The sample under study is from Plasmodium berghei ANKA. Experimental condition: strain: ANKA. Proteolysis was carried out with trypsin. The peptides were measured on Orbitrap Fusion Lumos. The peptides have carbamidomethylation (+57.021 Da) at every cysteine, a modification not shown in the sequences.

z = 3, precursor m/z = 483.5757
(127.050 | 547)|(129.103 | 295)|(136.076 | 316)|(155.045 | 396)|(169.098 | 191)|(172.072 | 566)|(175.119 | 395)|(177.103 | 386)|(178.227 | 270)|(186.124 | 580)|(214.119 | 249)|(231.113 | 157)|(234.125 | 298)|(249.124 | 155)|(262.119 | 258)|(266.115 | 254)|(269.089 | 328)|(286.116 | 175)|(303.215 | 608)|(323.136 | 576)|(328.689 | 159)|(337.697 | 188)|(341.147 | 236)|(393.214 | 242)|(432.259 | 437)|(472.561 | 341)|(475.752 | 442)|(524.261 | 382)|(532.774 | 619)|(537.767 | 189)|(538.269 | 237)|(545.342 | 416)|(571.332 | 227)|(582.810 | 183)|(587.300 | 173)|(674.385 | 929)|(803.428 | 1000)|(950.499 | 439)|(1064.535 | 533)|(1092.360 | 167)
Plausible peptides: {"GNNVNFEEIEKR": "very strong"}
Modifications: none | Formula: C61H97N19O22 | Precursor error: -0.2 ppm | Share of listed intensity explained: 66% | Neutral mass: 1447.705 Da | Residues whose order the peaks leave open: G1-N2
Annotated peaks: 155.045 is b2-NH3, 172.072 is b2, 175.119 is y1, 186.124 is int. NV-CO, 214.119 is int. NV, 234.125 is int. NF-CO, 262.119 is int. NF, 269.089 is b3-NH3, 286.116 is b3, 303.215 is y2, 328.689 is y5-H2O 2+, 337.697 is y5 2+, 393.214 is y6-H2O 2+, 432.259 is y3, 475.752 is y7 2+, 524.261 is y8-NH3 2+, 532.774 is y8 2+, 545.342 is y4, 674.385 is y5, 803.428 is y6, 950.499 is y7, 1064.535 is y8